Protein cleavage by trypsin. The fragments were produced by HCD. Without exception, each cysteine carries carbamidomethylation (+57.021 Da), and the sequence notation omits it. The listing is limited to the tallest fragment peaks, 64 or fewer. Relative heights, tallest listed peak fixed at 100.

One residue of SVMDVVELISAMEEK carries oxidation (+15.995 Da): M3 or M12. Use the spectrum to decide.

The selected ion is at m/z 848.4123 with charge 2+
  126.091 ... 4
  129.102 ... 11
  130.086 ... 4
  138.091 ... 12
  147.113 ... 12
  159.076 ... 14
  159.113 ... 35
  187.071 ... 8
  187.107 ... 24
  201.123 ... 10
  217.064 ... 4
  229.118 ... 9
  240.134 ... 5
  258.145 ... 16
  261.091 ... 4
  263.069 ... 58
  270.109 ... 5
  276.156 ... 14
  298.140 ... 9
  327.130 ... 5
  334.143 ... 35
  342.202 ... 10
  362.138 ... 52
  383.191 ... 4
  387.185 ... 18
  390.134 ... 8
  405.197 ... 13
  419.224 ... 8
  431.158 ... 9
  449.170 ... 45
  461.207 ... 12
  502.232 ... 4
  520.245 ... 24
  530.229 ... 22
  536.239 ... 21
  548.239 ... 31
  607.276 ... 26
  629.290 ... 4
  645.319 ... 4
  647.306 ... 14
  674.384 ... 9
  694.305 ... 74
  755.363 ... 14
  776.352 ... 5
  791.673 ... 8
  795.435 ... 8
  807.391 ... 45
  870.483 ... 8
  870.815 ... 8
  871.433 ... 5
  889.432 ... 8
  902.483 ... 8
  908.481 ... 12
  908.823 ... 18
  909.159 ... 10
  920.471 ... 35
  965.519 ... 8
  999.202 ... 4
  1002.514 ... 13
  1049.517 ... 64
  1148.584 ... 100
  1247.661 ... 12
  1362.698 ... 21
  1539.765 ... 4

Agreement with y(6) at 694.305, y(9) at 1049.517 and y(10) at 1148.584 is found for M3 but not for M12. So it is M3: SVM(+15.99)DVVELISAMEEK.

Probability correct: 99%
Explained peaks: 129.102 = y(1)-H2O, 130.086 = y(1)-NH3, 147.113 = y(1), 159.076 = int(SA), 159.113 = a(2), 187.107 = b(2), 201.123 = int(IS), 229.118 = int(VE), 258.145 = y(2)-H2O, 261.091 = int(ME), 263.069 = int(M(+15.99)D), 276.156 = y(2), 334.143 = b(3), 342.202 = int(VEL), 362.138 = int(VM(+15.99)D), 387.185 = y(3)-H2O, 390.134 = int(MEE), 405.197 = y(3), 431.158 = b(4)-H2O, 449.170 = b(4), 461.207 = int(VM(+15.99)DV), 520.245 = a(5), 530.229 = b(5)-H2O, 536.239 = y(4), 548.239 = b(5), 607.276 = y(5), 629.290 = b(6)-H2O, 647.306 = b(6), 694.305 = y(6), 755.363 = y(13)++, 776.352 = b(7), 807.391 = y(7), 889.432 = b(8), 920.471 = y(8), 1002.514 = b(9), 1049.517 = y(9), 1148.584 = y(10), 1247.661 = y(11)